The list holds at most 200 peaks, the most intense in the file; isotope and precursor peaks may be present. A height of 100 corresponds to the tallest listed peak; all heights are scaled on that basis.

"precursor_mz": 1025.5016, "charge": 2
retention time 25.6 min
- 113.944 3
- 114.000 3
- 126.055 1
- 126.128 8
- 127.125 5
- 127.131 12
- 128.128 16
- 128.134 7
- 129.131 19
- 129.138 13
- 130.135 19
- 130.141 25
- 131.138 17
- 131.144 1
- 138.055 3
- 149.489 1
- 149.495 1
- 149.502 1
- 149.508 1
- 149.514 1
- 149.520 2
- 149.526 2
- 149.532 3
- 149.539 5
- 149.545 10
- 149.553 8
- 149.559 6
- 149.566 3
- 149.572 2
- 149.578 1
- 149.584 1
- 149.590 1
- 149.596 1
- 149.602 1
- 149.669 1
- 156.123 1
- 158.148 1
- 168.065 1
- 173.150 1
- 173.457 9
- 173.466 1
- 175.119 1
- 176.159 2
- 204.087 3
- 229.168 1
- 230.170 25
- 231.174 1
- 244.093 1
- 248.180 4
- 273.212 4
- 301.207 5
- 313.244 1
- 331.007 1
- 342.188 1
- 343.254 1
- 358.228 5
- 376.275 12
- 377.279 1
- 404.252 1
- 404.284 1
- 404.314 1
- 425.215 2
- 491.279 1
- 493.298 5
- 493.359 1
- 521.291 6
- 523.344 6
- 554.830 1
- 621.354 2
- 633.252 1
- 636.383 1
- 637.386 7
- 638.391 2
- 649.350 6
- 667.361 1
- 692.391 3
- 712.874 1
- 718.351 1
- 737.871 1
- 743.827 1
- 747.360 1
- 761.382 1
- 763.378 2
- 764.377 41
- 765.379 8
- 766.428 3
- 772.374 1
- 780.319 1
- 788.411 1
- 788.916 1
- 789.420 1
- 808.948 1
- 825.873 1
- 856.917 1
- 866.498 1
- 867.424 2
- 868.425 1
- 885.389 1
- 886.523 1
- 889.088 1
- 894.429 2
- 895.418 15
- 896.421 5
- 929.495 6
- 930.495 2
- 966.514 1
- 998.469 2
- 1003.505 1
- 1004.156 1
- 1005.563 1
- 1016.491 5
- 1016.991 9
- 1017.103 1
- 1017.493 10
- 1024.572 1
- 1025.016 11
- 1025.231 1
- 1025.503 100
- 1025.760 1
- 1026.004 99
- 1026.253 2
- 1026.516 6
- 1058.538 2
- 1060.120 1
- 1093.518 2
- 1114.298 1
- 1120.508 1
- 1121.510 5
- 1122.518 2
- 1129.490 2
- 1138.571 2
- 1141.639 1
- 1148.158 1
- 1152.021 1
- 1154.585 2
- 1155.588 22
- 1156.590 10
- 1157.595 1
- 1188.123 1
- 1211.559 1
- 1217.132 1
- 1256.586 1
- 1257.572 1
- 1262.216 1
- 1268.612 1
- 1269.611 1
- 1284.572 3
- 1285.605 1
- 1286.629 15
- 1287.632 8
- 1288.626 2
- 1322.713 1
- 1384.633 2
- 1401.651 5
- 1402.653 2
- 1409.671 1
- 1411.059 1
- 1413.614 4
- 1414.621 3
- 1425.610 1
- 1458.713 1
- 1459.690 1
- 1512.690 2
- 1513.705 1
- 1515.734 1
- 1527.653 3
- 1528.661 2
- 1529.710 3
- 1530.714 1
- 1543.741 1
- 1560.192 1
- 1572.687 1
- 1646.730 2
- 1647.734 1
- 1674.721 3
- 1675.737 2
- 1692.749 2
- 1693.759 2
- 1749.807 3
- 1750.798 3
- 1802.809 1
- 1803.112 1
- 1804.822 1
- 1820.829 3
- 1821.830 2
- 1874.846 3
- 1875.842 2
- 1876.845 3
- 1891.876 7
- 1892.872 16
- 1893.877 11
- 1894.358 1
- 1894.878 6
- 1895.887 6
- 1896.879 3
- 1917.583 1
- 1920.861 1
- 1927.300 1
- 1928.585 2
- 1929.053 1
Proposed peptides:
1) (tmt)-AGYQDMPEYENFK(tmt) (very high, 99%)
PTMs: a TMT 6/10/11-plex tag on the N-terminus and a TMT 6/10/11-plex tag on K13
Elemental formula: C87[13C]8H138N18[15N]2O28S
Calculated mass: 2048.9919 Da
Mass error: -1.6 ppm
Bonds covered: 12 of 12
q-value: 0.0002
Taxon: Homo sapiens
Measured neutral mass: 2048.989 Da
Stretches of unproven order: none
Annotation:
* 126.128 = tag reporter
* 127.125 = tag reporter
* 127.131 = tag reporter
* 128.128 = tag reporter
* 128.134 = tag reporter
* 129.131 = tag reporter
* 129.138 = tag reporter
* 130.135 = tag reporter
* 130.141 = tag reporter
* 131.138 = tag reporter
* 131.144 = tag reporter
* 230.170 = whole tag
* 231.174 = whole tag 13C
* 244.093 = int QD
* 273.212 = a1
* 301.207 = b1
* 358.228 = b2
* 376.275 = y1
* 377.279 = y1 13C
* 493.298 = a3
* 521.291 = b3
* 523.344 = y2
* 621.354 = a4
* 633.252 = int PEYEN
* 637.386 = y3
* 638.391 = y3 13C
* 649.350 = b4
* 764.377 = b5
* 765.379 = b5 13C
* 766.428 = y4
* 780.319 = int PEYENF
* 867.424 = a6
* 868.425 = a6 13C
* 895.418 = b6
* 896.421 = b6 13C
* 929.495 = y5
* 930.495 = y5 13C
* 1016.491 = parent-H2O 2+
* 1016.991 = parent-NH3 2+
* 1017.493 = parent-NH3 2+ 13C
* 1025.503 = parent 2+
* 1026.004 = parent 2+ 13C
* 1058.538 = y6
* 1093.518 = a8
* 1121.510 = b8
* 1122.518 = b8 13C
* 1155.588 = y7
* 1156.590 = y7 13C
* 1157.595 = y7 13C2
* 1256.586 = a9
* 1268.612 = y8-H2O
* 1269.611 = y8-H2O 13C
* 1284.572 = b9
* 1286.629 = y8
* 1287.632 = y8 13C
* 1288.626 = y8 13C2
* 1384.633 = y9-NH3
* 1401.651 = y9
* 1402.653 = y9 13C
* 1413.614 = b10
* 1414.621 = b10 13C
* 1512.690 = y10-NH3
* 1513.705 = y10-NH3 13C
* 1527.653 = b11
* 1528.661 = b11 13C
* 1529.710 = y10
* 1530.714 = y10 13C
* 1646.730 = a12
* 1647.734 = a12 13C
* 1674.721 = b12
* 1675.737 = b12 13C
* 1749.807 = y12
* 1750.798 = y12 13C

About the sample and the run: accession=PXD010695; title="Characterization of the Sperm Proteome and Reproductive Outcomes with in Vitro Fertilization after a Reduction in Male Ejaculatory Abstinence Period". The origin of the sample is Homo sapiens. The digestion used trypsin. Which instrument and fragmentation? Orbitrap Fusion and HCD.